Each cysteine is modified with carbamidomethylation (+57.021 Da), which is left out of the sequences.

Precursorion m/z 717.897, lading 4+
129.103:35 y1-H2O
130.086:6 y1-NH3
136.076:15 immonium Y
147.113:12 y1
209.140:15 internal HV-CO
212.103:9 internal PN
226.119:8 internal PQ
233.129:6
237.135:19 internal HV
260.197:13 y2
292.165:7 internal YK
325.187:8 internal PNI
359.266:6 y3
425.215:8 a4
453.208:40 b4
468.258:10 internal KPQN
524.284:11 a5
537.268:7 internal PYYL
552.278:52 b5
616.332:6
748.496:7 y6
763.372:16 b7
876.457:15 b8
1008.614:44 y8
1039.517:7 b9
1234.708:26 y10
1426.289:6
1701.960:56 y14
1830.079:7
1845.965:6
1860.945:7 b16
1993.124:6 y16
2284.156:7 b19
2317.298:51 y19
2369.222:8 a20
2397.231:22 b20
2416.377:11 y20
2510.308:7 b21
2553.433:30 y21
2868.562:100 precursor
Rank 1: DSIHVPNIYKPQNKPEPYYLIVLK
Probability: 99%
Protein match: Merozoite surface protein 1 (MSP1, Q8I0U8)
Location: 665-688
Neutral mass: 2867.559 Da
Order not fixed by the main ion series: D1-I3, P6-N7, P11-K14, P15-E16, P17-Y18

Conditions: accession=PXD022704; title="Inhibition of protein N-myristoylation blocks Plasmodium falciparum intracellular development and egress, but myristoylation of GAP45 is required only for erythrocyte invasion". Organism(s): Plasmodium falciparum 3D7. The digesting enzyme was trypsin. MS instrument: Q Exactive.